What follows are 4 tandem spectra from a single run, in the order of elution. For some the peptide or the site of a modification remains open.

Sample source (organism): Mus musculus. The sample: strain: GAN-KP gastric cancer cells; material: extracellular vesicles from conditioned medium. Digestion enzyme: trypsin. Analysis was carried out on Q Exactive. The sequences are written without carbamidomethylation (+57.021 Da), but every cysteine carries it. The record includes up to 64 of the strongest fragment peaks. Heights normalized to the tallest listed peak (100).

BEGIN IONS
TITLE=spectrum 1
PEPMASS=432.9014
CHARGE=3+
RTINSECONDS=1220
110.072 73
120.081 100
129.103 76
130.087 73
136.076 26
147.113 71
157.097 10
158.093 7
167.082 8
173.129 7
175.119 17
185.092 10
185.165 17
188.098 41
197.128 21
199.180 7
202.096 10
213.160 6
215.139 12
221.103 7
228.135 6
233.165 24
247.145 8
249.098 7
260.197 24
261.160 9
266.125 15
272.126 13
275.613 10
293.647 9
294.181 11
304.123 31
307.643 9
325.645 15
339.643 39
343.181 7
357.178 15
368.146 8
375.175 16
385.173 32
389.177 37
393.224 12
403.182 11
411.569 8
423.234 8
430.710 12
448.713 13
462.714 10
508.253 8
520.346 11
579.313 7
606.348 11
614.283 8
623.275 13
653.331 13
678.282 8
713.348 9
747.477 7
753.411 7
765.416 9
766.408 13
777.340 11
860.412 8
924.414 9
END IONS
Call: HQHM(ox)GAVFLLK [0.99]
Modifications: oxidation on M4 | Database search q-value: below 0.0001 | Protein's organism: Mus musculus | Order not fixed by the main ion series: H1-Q2
Peak labels: 147.113 (y(1)), 260.197 (y(2)), 520.346 (y(4)), 747.477 (y(7)), 266.125 (b(2)), 403.182 (b(3)), 202.096 (b(3)++), 275.613 (b(4)++), 304.123 (b(5)++), 678.282 (b(6)), 339.643 (b(6)++), 777.340 (b(7)), 389.177 (b(7)++), 924.414 (b(8)), 462.714 (b(8)++), 129.103 (y(1)-H2O), 130.087 (y(1)-NH3), 249.098 (b(2)-NH3), 385.173 (b(3)-H2O), 614.283 (b(6)-CH4SO), 713.348 (b(7)-CH4SO), 860.412 (b(8)-CH4SO), 411.569 (precursor-CH4SO+++), 228.135 (internal GAV), 233.165 (internal FL-CO), 247.145 (internal VF), 261.160 (internal FL), 110.072 (H immonium), 120.081 (F immonium)

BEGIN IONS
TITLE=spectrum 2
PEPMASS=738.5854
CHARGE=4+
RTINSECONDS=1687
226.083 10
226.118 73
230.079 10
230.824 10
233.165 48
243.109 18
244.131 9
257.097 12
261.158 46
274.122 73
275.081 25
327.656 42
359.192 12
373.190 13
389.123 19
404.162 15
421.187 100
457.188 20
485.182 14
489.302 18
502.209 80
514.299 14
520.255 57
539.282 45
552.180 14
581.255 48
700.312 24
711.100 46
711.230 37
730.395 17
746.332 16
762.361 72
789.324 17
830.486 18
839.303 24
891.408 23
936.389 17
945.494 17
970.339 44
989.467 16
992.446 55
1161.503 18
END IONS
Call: LCNNPTPQFGGKDCVGDVTENQVCNK [0.90]
Modifications: only the fixed ones | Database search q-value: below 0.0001 | Protein's organism: Mus musculus | Order not fixed by the main ion series: L1-C2, P5-T6, P7-V18, N21-Q22, N25-K26
Peak labels: 261.158 (y(2)), 421.187 (y(3)), 520.255 (y(4)), 762.361 (y(6)), 891.408 (y(7)), 992.446 (y(8)), 274.122 (b(2)), 502.209 (b(4)), 700.312 (b(6)), 244.131 (y(2)-NH3), 404.162 (y(3)-NH3), 485.182 (b(4)-NH3), 581.255 (b(5)-H2O), 226.118 (internal PQ), 243.109 (internal NQ), 275.081 (internal CN), 373.190 (internal PQF), 389.123 (internal CNN)

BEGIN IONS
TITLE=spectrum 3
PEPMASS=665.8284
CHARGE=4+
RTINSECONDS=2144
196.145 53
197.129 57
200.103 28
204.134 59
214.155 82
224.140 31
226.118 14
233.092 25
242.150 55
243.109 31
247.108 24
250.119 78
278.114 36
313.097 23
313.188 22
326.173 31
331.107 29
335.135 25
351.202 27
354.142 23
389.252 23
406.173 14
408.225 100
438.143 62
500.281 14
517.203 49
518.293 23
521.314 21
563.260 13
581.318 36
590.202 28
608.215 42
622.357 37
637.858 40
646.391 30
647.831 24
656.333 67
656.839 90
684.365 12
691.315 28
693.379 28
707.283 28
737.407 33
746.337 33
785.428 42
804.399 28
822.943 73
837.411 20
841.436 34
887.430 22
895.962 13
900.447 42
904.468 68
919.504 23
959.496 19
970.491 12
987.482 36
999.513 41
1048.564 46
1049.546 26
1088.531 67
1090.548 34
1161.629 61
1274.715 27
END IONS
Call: NYCSTVQYGNAQIIECLKENKK [0.99]
Modifications: only the fixed ones | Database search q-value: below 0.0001 | Protein's organism: Mus musculus | Order not fixed by the main ion series: N1-Y2, S4-Q7, G9-N10, A11-Q12, I14-E15, C16-L17, N20-K22
Peak labels: 389.252 (y(3)), 518.293 (y(4)), 646.391 (y(5)), 919.504 (y(7)), 1161.629 (y(9)), 581.318 (y(9)++), 1274.715 (y(10)), 637.858 (y(10)++), 737.407 (y(12)++), 822.943 (y(14)++), 904.468 (y(15)++), 278.114 (b(2)), 438.143 (b(3)), 500.281 (y(4)-H2O), 693.379 (y(11)-NH3++), 785.428 (y(13)-H2O++), 895.962 (y(15)-NH3++), 959.496 (y(16)-H2O++), 608.215 (b(5)-H2O), 707.283 (b(6)-H2O), 250.119 (a(2)), 887.430 (precursor+++), 243.109 (internal GNA), 313.188 (internal AQI), 335.135 (internal YGN), 406.173 (internal YGNA)

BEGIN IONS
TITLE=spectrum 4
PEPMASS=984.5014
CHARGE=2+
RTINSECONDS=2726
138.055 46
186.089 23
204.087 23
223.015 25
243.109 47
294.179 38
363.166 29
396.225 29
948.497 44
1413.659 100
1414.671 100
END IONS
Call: (pyro)-QQGRAYVVEDGDIIFFK [0.45]; alternatively GQGVVIGTGEQSQFGEVFK at M+1 [0.20]
More than one sequence is compatible with the scan.
Peak labels for the first candidate: 294.179 (y(2)), 1414.671 (b(13))